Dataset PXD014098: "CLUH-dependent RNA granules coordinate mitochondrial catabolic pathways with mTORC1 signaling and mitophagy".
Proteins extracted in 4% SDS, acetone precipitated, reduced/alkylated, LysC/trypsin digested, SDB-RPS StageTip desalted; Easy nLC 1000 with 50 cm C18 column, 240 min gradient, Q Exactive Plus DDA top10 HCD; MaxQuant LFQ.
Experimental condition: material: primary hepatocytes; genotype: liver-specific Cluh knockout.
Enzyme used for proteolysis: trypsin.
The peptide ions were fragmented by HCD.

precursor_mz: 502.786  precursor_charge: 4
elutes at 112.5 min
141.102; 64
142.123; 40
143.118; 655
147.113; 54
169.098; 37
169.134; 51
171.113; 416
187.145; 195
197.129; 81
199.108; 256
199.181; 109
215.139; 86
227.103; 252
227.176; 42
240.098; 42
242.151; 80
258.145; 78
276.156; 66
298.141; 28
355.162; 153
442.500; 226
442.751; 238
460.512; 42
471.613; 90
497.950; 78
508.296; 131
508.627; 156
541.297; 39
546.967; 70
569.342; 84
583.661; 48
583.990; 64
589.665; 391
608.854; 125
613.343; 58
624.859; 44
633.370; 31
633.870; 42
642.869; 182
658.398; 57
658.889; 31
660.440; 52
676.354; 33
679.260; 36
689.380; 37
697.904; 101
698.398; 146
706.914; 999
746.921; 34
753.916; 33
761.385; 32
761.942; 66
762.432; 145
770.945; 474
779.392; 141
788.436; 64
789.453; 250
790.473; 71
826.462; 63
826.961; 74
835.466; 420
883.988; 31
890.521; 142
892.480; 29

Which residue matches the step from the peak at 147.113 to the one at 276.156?
Difference 129.043, in line with glutamate (E) (residue mass 129.043).

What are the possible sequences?
GLAPEQPVTLRSVLRDEK 0.99

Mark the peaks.
147.113 y1; 276.156 y2; 608.854 y10 2+; 706.914 y12 2+; 471.613 y12 3+; 770.945 y13 2+; 835.466 y14 2+; 883.988 y15 2+; 589.665 y15 3+; 442.500 y15 4+; 613.343 y16 3+; 171.113 b2; 242.151 b3; 258.145 y2-H2O; 697.904 y12-H2O 2+; 698.398 y12-NH3 2+; 761.942 y13-H2O 2+; 762.432 y13-NH3 2+; 826.462 y14-H2O 2+; 826.961 y14-NH3 2+; 143.118 a2; 141.102 internal AP-CO; 169.098 internal AP; 169.134 internal PV-CO; 187.145 internal TL-CO; 197.129 internal PV; 199.108 internal PE-CO; 215.139 internal TL; 227.103 internal PE; 298.141 internal APE; 355.162 internal PEQ; 442.751 y15 4+ 13C